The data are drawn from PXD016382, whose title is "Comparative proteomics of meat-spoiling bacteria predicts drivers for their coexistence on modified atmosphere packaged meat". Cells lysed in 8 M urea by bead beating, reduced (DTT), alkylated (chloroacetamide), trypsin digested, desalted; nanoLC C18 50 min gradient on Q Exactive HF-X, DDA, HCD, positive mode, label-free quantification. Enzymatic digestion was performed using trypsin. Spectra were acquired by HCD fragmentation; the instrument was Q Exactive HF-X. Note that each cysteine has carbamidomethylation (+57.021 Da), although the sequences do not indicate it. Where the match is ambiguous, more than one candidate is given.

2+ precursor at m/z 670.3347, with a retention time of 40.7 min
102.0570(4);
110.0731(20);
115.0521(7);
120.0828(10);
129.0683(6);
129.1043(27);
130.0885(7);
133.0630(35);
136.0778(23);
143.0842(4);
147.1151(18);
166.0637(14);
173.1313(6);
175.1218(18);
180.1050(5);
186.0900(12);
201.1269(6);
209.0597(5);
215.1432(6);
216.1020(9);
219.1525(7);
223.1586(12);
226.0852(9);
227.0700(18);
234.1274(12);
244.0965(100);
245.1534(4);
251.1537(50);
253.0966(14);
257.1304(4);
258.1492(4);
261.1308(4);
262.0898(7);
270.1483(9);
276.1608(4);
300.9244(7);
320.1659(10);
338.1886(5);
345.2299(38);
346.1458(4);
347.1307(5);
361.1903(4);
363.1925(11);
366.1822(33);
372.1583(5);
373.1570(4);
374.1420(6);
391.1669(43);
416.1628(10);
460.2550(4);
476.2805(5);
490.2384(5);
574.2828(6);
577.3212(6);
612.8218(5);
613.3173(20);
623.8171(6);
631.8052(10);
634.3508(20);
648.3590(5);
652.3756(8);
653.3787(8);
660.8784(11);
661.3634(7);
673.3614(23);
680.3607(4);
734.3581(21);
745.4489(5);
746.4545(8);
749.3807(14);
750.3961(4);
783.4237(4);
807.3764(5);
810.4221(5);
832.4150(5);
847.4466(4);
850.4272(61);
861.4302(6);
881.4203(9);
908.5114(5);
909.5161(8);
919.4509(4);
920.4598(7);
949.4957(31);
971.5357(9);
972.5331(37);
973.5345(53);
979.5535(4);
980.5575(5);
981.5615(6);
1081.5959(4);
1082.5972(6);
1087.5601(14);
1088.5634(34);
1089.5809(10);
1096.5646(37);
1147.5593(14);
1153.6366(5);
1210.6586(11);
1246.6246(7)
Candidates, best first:
* DQFVTDGTLSEK | near certain
Molecular formula: C57H90N14O23
Theoretical neutral mass: 1338.6303 Da
Bond coverage: 11 of 11
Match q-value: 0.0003
Source protein: Uncharacterized protein (BTBSAS_80039, A0A1D2LHG5)
Taxon: Brochothrix thermosphacta
Fragment ions: [(244.0965, "b2"), (850.4272, "y8"), (391.1669, "b3"), (1096.5646, "y10"), (366.1822, "y7-18(2+)"), (949.4957, "y9"), (129.1043, "y1-18"), (634.3508, "y6"), (147.1151, "y1"), (227.0700, "b2-17"), (749.3807, "y7"), (363.1925, "y3"), (120.0828, "imm(F)"), (226.0852, "b2-18"), (216.1020, "a2"), (130.0885, "y1-17"), (374.1420, "b3-17"), (577.3212, "y5"), (612.8218, "y11(2+)"), (476.2805, "y4"), (832.4150, "y8-18"), (490.2384, "b4"), (276.1608, "y2"), (102.0570, "imm(E)"), (258.1492, "y2-18"), (373.1570, "b3-18")]